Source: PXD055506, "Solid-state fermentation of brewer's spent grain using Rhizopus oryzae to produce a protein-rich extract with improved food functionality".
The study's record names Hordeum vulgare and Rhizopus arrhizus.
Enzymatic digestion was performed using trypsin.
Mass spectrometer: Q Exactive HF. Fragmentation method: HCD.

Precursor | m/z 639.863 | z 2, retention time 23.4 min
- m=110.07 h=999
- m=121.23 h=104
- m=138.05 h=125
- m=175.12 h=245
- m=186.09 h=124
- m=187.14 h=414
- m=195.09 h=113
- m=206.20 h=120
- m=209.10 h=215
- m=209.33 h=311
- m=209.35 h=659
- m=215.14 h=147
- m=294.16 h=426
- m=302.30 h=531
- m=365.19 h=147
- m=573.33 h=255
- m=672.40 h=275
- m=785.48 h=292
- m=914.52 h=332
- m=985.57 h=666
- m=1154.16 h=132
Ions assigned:
110.07,immonium H
175.12,y1
195.09,internal GH
209.10,internal HA
294.16,b3
365.19,b4
573.33,y5
672.40,y6
785.48,y7
914.52,y8
985.57,y9
Putative peptide: VGHAELVGEVIR
Certainty: firm, 99%
Modified residues: none; Formula: C56H95N17O17; Matched intensity: 60%; Bonds covered: 6 of 11; Observed mass: 1277.711 Da; Order not fixed by the main ion series: V1-H3, G8-I11